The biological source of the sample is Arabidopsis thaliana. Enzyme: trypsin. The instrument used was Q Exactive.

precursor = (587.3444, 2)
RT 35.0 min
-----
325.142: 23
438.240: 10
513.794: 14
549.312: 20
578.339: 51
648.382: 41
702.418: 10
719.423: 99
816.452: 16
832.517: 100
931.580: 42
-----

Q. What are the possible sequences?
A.
* QNVLAVQVFR 99%

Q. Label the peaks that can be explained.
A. y7 = 832.52 | y6 = 719.42 | precursor-H2O 2+ = 578.34 | y8 = 931.58 | y5 = 648.38 | y4 = 549.31 | b4-NH3 = 438.24

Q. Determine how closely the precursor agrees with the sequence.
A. With a calculated m/z of 587.3406, the error comes to +6.5 ppm.

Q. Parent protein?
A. beta-galactosidase (AT9943_LOCUS13609, A0A7G2EWN3), residues 258 to 267; it is shared, with other genes numbering 2.

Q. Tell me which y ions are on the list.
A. y4, y5, y6, y7 and y8.

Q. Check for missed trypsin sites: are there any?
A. Missed sites: 0.